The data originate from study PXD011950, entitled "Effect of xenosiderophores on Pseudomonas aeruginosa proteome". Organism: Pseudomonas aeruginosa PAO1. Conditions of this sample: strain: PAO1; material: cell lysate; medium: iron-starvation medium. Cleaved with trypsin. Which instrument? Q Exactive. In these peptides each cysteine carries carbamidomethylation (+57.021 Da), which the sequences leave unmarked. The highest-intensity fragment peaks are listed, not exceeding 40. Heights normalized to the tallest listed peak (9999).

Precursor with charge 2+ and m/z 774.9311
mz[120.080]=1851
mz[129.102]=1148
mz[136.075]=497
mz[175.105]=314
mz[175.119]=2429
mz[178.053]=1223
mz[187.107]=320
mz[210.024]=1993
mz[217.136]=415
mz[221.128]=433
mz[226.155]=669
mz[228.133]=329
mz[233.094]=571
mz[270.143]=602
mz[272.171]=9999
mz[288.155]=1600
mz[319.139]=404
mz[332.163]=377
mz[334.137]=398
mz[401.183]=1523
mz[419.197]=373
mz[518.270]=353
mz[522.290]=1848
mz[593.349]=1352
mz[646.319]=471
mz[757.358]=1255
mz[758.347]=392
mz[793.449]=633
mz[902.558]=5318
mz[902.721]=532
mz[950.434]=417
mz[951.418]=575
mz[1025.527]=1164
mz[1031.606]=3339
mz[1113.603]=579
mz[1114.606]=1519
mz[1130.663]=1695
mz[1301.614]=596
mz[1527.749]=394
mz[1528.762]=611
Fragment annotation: {"175.12": "y1", "593.35": "y5", "902.56": "y8", "1031.61": "y9", "1130.66": "y10", "187.11": "b2", "288.16": "b3", "419.20": "b4", "518.27": "b5", "270.14": "b3-H2O", "401.18": "b4-H2O", "332.16": "VTM internal"}
ID: SVTMVEPVLPAHLR, 0.99
Mods: none | Molecular formula: C69H117N19O19S | Calculated monoisotopic mass: 1547.8494 Da | Precursor error: -1.1 ppm | Share of listed intensity explained: 38% | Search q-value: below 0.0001 | Source protein: Lipoprotein (PA4058, Q9HWX0) | Location: 37-50 | Order not shown by the fragments: S1-V2, P7-L9, P10-L13